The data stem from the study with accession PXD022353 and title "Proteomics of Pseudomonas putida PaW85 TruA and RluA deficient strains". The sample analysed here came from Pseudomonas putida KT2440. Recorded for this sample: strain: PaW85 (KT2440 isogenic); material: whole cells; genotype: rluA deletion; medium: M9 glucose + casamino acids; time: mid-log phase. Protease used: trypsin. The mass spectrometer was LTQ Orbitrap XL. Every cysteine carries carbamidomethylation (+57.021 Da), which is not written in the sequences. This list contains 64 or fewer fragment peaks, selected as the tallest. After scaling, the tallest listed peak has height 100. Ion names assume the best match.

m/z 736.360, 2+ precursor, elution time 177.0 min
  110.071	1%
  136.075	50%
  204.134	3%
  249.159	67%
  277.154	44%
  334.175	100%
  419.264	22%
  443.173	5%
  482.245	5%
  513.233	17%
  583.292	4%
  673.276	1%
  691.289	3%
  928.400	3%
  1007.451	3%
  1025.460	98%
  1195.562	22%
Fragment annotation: 204.134 y2, 482.245 y4, 583.292 y5, 928.400 y8, 1025.460 y9, 513.233 y9 2+, 1195.562 y11, 277.154 b2, 334.175 b3, 1007.451 y9-H2O, 249.159 a2, 443.173 internal-PSEE, 691.289 internal-PSEETF, 136.075 imm(Y)
Call: YLGLPSEETFMGK (0.99)
Elemental formula: C67H102N14O21S | Monoisotopic mass: 1470.7065 Da | Matched intensity: 95% | Cleavages seen: 7 of 12 | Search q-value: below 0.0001 | From protein: Thioredoxin reductase (trxB, Q88PR2) | Residues: 119-131 | Measured neutral mass: 1470.705 Da | Order not fixed by the main ion series: Y1-L2, S6-E8, F10-M11, G12-K13